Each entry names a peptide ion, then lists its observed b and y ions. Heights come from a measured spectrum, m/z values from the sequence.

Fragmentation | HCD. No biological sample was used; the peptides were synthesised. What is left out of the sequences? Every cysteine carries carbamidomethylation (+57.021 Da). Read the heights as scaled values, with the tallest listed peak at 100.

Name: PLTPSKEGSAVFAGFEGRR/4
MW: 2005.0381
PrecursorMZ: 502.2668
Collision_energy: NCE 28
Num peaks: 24
130.09 1 y3+++
175.12 3 y1+
211.14 21 b2+
312.19 13 b3+
377.21 2 b7++
396.71 5 y7++
470.24 17 y8++
496.28 5 b5+
504.26 5 y14+++
519.78 8 y9++
533.27 8 y15+++
555.30 10 y10++
565.63 63 y16+++
598.81 7 y11++
599.31 100 y17+++
611.32 3 b18+++
624.37 2 b6+
627.32 28 y12++
637.00 19 y18+++
691.84 24 y13++
745.39 2 b15++
755.89 4 y14++
799.41 10 y15++
847.93 8 y16++

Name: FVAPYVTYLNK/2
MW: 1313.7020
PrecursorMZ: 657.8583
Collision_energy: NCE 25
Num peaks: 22
147.11 2 y1+
247.14 100 b2+
261.16 4 y2+
318.18 38 b3+
374.24 3 y3+
415.23 1 b4+
450.74 3 y7++
499.27 94 y8++
534.79 75 y9++
537.30 5 y4+
578.30 1 b5+
584.32 1 y10++
638.35 14 y5+
677.37 1 b6+
737.42 12 y6+
778.41 1 b7+
900.48 12 y7+
941.48 1 b8+
997.54 79 y8+
1054.56 1 b9+
1068.57 54 y9+
1167.64 2 y10+

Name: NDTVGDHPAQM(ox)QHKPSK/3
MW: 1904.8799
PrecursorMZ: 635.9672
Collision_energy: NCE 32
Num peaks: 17
147.11 5 y1+
230.08 71 b2+
234.14 5 y2+
331.12 23 b3+
331.20 57 y3+
430.19 2 b4+
459.29 11 y4+
500.26 2 y8++
584.30 25 y10++
596.35 5 y5+
652.83 40 y11++
710.34 11 y12++
738.85 100 y13++
788.39 69 y14++
838.91 76 y15++
896.43 19 y16++
1167.59 15 y10+

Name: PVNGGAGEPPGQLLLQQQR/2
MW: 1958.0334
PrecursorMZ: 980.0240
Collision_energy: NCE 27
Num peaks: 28
175.12 5 y1+
197.13 5 b2+
303.18 4 y2+
311.17 11 b3+
368.19 5 b4+
425.21 3 b5+
431.24 6 y3+
496.25 8 b6+
553.27 2 b7+
559.29 10 y4+
639.37 33 y11++
672.38 8 y5+
682.32 44 b8+
779.37 4 b9+
785.46 6 y6+
881.96 3 y17++
898.55 5 y7+
1026.61 2 y8+
1061.50 2 b12+
1083.63 2 y9+
1180.68 10 y10+
1277.73 100 y11+
1287.67 2 b14+
1400.75 3 b15+
1406.78 3 y12+
1463.80 10 y13+
1534.83 3 y14+
1648.88 3 y16+

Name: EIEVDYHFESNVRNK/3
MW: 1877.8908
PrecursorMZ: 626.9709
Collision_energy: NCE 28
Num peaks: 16
147.11 6 y1+
243.13 8 b2+
261.16 3 y2+
359.20 2 y6++
372.18 2 b3+
497.26 7 y8++
565.79 28 y9++
647.32 34 y10++
704.83 72 y11++
717.40 6 y6+
754.37 63 y12++
809.88 32 b13++
818.89 100 y13++
846.44 11 y7+
993.51 16 y8+
1130.57 3 y9+

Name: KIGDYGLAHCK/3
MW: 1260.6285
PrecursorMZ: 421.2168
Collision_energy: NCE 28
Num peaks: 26
147.11 13 y1+
222.60 13 y3++
242.19 3 b2+
258.12 29 y4++
299.21 2 b3+
307.14 53 y2+
314.67 17 y5++
317.66 4 b6++
343.18 13 y6++
414.23 28 b4+
424.71 47 y7++
444.20 68 y3+
482.22 10 y8++
510.73 81 y9++
515.24 100 y4+
558.27 5 b10++
567.27 67 y10++
577.30 10 b5+
628.32 26 y5+
634.32 57 b6+
685.35 45 y6+
747.40 15 b7+
818.44 4 b8+
848.41 11 y7+
963.44 4 y8+
1020.46 13 y9+

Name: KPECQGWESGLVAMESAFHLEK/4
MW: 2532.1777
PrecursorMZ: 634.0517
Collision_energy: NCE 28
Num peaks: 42
147.11 16 y1+
226.15 13 b2+
276.16 10 y2+
322.15 3 b5++
337.19 6 y5++
350.66 11 b6++
355.20 10 b3+
389.24 13 y3+
416.22 3 y7++
443.70 36 b7++
458.91 3 y12+++
480.74 6 y8++
506.93 3 y14+++
508.22 24 b8++
515.23 6 b4+
526.30 18 y4+
546.26 32 y9++
551.73 7 b9++
580.25 8 b10++
581.78 82 y10++
631.32 77 y11++
636.79 7 b11++
643.29 21 b5+
673.37 15 y5+
686.32 6 b12++
687.86 17 y12++
700.31 75 b6+
716.37 56 y13++
744.40 14 y6+
759.88 100 y14++
796.36 4 b21+++
824.41 67 y15++
831.44 39 y7+
886.39 51 b7+
917.45 9 y16++
960.48 30 y8+
1015.43 16 b8+
1091.52 28 y9+
1159.48 8 b10+
1162.56 40 y10+
1261.62 9 y11+
1272.57 3 b11+

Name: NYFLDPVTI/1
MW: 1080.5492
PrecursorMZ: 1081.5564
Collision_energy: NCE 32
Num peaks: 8
233.15 33 y2+
278.11 60 b2+
332.22 4 y3+
425.18 100 b3+
429.27 38 y4+
538.27 5 b4+
544.30 3 y5+
653.29 6 b5+

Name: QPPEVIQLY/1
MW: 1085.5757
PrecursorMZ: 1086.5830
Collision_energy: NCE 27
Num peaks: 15
182.08 19 y1+
226.12 12 b2+
295.17 11 y2+
323.17 5 b3+
423.22 75 y3+
452.21 8 b4+
536.31 62 y4+
551.28 34 b5+
635.38 7 y5+
664.37 95 b6+
764.42 3 y6+
792.43 54 b7+
861.47 73 y7+
905.51 100 b8+
958.52 71 y8+

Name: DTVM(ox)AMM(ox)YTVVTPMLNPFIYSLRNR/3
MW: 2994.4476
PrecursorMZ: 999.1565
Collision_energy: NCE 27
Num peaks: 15
175.12 22 y1+
217.08 29 b2+
463.19 15 b4+
534.22 19 b5+
583.33 17 y9++
861.46 27 y14++
911.00 44 y15++
960.53 33 y16++
1011.05 22 y17++
1092.59 47 y18++
1166.10 100 y19++
1231.62 72 y20++
1267.14 27 y21++
1340.66 25 y22++
1390.19 15 y23++

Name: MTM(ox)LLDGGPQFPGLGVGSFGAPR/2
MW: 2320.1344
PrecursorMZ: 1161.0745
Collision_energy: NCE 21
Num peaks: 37
175.12 2 y1+
272.17 29 y2+
343.21 4 y3+
380.13 4 b3+
400.23 12 y4+
493.21 9 b4+
547.30 5 y5+
606.30 14 b5+
634.33 4 y6+
691.35 24 y7+
721.33 18 b6+
778.35 5 b7+
790.42 5 y8+
835.37 20 b8+
847.44 24 y9+
914.97 3 y19++
960.53 3 y10+
971.51 9 y20++
1017.55 4 y11+
1045.03 4 y21++
1060.48 13 b10+
1095.55 4 y22++
1114.60 100 y12+
1207.55 56 b11+
1261.67 15 y13+
1304.60 1 b12+
1474.71 8 b14+
1486.78 20 y15+
1543.80 7 y16+
1600.82 15 y17+
1630.80 8 b16+
1687.82 2 b17+
1715.85 14 y18+
1774.85 1 b18+
1828.93 3 y19+
1921.92 2 b19+
1942.02 1 y20+

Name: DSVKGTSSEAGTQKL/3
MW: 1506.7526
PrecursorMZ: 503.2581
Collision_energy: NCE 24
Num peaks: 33
132.10 12 y1+
203.07 12 b2+
245.16 4 y4++
260.20 14 y2+
273.67 5 y5++
302.13 2 b3+
309.18 20 y6++
338.17 2 b7++
373.71 4 y7++
381.69 3 b8++
388.26 10 y3+
417.22 5 y8++
430.23 1 b4+
446.21 34 b9++
481.72 20 b10++
489.30 20 y4+
510.24 6 b11++
546.32 100 y5+
560.76 4 b12++
588.30 10 b6+
603.82 5 y12++
617.36 66 y6+
624.79 2 b13++
653.35 9 y13++
675.33 20 b7+
688.84 6 b14++
746.40 11 y7+
762.36 19 b8+
833.44 2 y8+
891.41 43 b9+
962.44 3 b10+
1019.46 2 b11+
1248.57 3 b13+

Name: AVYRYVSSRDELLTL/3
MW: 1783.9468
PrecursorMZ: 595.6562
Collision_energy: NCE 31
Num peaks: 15
132.10 32 y1+
171.11 2 b2+
233.15 45 y2+
346.23 1 y3+
490.28 1 b4+
541.79 1 b9++
599.30 10 b10++
653.34 1 b5+
663.83 33 b11++
720.37 62 b12++
752.41 1 b6+
776.91 100 b13++
807.93 3 y13++
827.43 37 b14++
946.52 1 y8+